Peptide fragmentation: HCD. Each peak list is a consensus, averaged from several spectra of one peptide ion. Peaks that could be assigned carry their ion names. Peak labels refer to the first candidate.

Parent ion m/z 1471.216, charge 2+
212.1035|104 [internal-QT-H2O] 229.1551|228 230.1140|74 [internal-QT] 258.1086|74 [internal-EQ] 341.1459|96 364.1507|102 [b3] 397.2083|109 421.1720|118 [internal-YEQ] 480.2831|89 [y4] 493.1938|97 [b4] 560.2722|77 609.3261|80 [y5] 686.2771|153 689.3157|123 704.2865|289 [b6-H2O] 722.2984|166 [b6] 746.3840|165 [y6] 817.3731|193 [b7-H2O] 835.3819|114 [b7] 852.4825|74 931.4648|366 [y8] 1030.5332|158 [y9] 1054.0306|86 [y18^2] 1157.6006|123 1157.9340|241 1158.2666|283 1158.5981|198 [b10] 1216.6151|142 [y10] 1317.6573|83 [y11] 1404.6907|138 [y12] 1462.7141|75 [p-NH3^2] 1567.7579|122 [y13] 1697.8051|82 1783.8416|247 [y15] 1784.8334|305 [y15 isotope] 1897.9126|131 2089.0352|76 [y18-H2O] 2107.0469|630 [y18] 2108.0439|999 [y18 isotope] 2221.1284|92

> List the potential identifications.
EAYEQTLPLLSEYSTWVGQHEGLYK
Confidence: confident

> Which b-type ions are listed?
b3, b4, b6, b7 and b10.

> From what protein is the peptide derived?
Oligopeptidase A (prlC, P27298), residues 84 to 108.

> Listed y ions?
y4, y5, y6, y8, y9, y10, y11, y12, y13, y15 and y18.